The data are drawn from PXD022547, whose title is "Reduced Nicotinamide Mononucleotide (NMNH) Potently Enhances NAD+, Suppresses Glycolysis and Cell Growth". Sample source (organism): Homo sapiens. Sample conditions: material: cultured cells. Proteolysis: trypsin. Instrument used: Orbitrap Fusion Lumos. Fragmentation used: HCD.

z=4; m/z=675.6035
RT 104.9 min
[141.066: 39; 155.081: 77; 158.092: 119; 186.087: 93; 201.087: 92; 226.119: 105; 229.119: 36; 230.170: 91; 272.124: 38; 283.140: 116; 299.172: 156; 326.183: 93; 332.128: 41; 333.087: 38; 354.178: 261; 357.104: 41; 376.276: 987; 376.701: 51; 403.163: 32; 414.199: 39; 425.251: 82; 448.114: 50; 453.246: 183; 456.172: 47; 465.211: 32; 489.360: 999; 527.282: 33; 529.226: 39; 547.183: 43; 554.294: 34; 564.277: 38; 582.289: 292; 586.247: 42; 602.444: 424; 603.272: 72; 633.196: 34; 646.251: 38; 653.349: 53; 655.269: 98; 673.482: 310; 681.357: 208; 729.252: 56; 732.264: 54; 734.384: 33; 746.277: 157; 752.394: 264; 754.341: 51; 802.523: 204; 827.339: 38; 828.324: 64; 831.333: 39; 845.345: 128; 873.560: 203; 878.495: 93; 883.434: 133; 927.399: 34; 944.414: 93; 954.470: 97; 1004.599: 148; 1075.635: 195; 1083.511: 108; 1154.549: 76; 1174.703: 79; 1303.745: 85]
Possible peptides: {"NAIDDGC(+57.02)VVPGAGAVEVAMAEALIK(+229.16)": "99%"}
PTMs: carbamidomethylation on C7 and a TMT 6/10/11-plex tag on K25 | Elemental formula: C113[13C]4H196N29[15N]O38S2 | Calculated monoisotopic mass: 2698.3873 Da | Precursor mass error: -0.9 ppm | Matched intensity: 73% | Protein match: T-complex protein 1 subunit zeta (CCT6A, P40227) | Protein positions: 400-424 | Protein's organism: Homo sapiens | Measured neutral mass: 2698.385 Da | Stretches of unproven order: N1-A2, P10-V15
Identified fragments: 155.081 is internal PG | 158.092 is a2 | 186.087 is b2 | 201.087 is internal AE | 226.119 is internal PGA | 229.119 is internal ID | 230.170 is intact tag | 272.124 is internal AEA | 283.140 is internal PGAG | 299.172 is b3 | 332.128 is internal MAE | 333.087 is internal DGC(+57.02) | 354.178 is internal PGAGA | 376.276 is y1 | 403.163 is internal AMAE | 414.199 is b4 | 448.114 is internal DDGC(+57.02) | 453.246 is internal PGAGAV | 489.360 is y2 | 529.226 is b5 | 586.247 is b6 | 602.444 is y3 | 673.482 is y4 | 729.252 is b7-NH3 | 746.277 is b7 | 802.523 is y5 | 827.339 is b8-H2O | 828.324 is b8-NH3 | 845.345 is b8 | 873.560 is y6 | 878.495 is y16²⁺ | 944.414 is b9 | 1004.599 is y7 | 1075.635 is y8 | 1174.703 is y9 | 1303.745 is y10